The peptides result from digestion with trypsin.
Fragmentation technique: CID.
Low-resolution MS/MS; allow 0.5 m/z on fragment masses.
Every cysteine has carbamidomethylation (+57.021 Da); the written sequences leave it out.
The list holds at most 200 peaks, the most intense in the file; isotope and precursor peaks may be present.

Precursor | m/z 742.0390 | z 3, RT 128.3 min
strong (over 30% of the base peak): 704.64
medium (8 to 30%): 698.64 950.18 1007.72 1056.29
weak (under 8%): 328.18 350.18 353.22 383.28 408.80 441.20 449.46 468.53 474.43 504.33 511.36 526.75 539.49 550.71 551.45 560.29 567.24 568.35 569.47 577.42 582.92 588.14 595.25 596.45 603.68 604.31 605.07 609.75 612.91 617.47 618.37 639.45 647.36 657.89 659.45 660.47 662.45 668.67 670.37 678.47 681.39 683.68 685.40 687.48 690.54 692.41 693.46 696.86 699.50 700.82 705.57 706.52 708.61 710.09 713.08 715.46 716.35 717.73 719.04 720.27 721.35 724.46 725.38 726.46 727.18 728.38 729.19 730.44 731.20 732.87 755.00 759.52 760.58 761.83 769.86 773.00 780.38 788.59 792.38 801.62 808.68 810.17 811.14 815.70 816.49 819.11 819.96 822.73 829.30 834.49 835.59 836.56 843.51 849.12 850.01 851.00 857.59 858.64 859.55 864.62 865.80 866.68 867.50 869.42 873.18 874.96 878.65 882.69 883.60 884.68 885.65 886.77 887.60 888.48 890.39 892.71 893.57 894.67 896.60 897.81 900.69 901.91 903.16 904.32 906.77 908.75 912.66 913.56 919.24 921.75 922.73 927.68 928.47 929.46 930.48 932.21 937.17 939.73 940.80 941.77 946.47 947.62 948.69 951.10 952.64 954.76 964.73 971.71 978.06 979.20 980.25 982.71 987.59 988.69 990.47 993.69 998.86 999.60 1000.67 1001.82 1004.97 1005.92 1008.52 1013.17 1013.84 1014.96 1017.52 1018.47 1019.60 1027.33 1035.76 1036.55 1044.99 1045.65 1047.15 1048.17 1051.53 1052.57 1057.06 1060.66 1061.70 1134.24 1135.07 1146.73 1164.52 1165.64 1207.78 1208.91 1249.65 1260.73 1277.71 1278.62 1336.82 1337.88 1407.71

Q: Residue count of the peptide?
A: Number of residues: 19.

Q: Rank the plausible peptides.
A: LPDDFQTAEFLLEHGQLDK[+8.0142], probability 99%

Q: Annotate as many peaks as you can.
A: 704.64 [y12²⁺ or y18³⁺], 1007.72 [y17²⁺], 1056.29 [y18²⁺], 950.18 [y16²⁺], 892.71 [y15²⁺], 1035.76 [b18²⁺], 834.49 [y7], 947.62 [y8], 819.11 [y14²⁺], 755.00 [y13²⁺], 810.17 [y14-H2O²⁺], 568.35 [y5], 1164.52 [b10], 948.69 [y8+i], 1165.64 [b10+i], 835.59 [y7+i], 569.47 [y5+i]

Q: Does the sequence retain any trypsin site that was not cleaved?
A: None present.

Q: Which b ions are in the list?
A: b10 and b18.